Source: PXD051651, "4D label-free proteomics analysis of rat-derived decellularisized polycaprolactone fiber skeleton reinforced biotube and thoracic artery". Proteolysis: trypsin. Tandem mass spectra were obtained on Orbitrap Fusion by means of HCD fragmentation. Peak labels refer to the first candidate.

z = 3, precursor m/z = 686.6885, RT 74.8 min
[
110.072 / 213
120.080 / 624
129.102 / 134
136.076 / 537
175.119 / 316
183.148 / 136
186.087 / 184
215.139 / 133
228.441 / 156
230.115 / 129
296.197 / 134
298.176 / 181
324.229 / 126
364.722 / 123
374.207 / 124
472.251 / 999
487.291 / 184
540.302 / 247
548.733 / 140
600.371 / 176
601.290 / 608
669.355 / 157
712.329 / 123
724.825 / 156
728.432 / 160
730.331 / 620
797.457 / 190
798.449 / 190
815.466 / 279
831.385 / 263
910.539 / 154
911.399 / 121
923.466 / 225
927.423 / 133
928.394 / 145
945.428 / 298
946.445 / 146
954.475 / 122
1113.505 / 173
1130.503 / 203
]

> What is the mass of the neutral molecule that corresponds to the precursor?
Result 2057.044 Da; calc: (m/z − 1.00728) × 3.

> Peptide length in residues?
It has 18 residues.

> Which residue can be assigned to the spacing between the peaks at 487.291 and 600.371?
The interval measures 113.080 and matches leucine or isoleucine (L/I), residue mass 113.084.

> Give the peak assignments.
175.119 (y1), 472.251 (y4), 601.290 (y5), 730.331 (y6), 831.385 (y7), 945.428 (y8), 1130.503 (y10), 374.207 (b3), 487.291 (b4), 600.371 (b5), 728.432 (b6), 815.466 (b7), 712.329 (y6-H2O), 927.423 (y8-H2O), 928.394 (y8-NH3), 797.457 (b7-H2O), 798.449 (b7-NH3), 910.539 (b8-H2O), 186.087 (GQ internal), 324.229 (PLL internal), 136.076 (immonium Y)

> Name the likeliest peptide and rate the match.
YPLLLQSIGQNTEEPAER (almost certain, 99%)